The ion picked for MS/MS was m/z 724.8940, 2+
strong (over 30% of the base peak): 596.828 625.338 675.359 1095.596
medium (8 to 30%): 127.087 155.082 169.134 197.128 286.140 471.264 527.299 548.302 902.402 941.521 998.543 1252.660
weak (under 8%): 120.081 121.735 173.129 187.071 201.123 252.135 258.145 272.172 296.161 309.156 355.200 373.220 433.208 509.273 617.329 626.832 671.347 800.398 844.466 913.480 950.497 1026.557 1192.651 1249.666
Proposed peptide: VPPELLEGSPPWK (99%)
PTMs: none | Elemental formula: C69H105N15O19 | Mass error: +1.6 ppm | Matched intensity: 23% | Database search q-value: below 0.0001 | Protein match: Microtubule-associated protein (Map4, A0A0G2JFH2) | Protein positions: 64-76 | Neutral mass: 1447.773 Da
Peak annotations:
m/z 675.359: y12^2
m/z 1252.660: y11
m/z 169.134: a2
m/z 527.299: y4
m/z 197.128: b2
m/z 626.832: y11^2
m/z 800.398: y7
m/z 913.480: y8
m/z 671.347: y6
m/z 1026.557: y9
Further peaks fit a co-eluting peptide: SLGPPGPPFNITPR (2+, m/z 725.40): b2 201.123, b3 258.145, y2 272.172, b4 355.200, y3 373.220, b6 509.273, y7 844.466, y8 941.521, y9 998.543, y10 1095.596, y11 1192.651, y12 1249.666

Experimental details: The sample is from Mus musculus. The study asks how loss of TNFα in muscle affects myoblast differentiation and which proteins in the TNFα pathway change. Primary myoblasts from floxed control and TNFα conditional knockout mice were differentiated for 2 days, and their nuclear and cytoplasmic proteins were profiled separately. Recorded for this sample: material: primary myoblasts; genotype: floxed control (Tnf flox); time: 2 days differentiation; extract: cytoplasmic protein fraction. Digestion enzyme: trypsin. The mass spectrometer used was Orbitrap Exploris 480, with HCD as the fragmentation method.